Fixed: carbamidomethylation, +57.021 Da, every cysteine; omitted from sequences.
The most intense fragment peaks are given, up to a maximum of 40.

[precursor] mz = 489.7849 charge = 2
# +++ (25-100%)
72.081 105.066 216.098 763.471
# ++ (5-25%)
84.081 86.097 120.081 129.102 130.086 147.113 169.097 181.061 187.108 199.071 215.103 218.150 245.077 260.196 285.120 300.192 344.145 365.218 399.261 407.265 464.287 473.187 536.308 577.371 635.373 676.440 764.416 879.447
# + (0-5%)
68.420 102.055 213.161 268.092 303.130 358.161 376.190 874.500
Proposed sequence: SQSVLVFAK (firm)
Mass error: +0.7 ppm
Cleavages seen: 7 of 8
Source protein: Large ribosomal subunit protein uL1 (rplA, P66091)
Protein positions: 72-80
Observed mass: 977.555 Da
Stretches of unproven order: S1-Q2
Explained peaks: 72.081: immonium V, 84.081: immonium K-NH3, 86.097: immonium L/I, 120.081: immonium F, 129.102: y1-H2O+, 130.086: y1-NH3+, 147.113: y1+, 169.097: internal-SV-H2O, 187.108: internal-SV, 199.071: b2-NH3+, 213.161: internal-VL, 216.098: b2+, 218.150: y2+, 285.120: b3-H2O+, 300.192: internal-SVL, 303.130: b3+, 365.218: y3+, 399.261: internal-SVLV, 464.287: y4+, 577.371: y5+, 676.440: y6+, 763.471: y7+, 874.500: y8-NH3+

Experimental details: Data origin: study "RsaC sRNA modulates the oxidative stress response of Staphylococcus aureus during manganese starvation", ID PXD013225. Organism: Staphylococcus aureus. Experimental condition: material: cytoplasmic proteins; method: label-free nanoLC-MS/MS. Proteolysis was carried out with trypsin.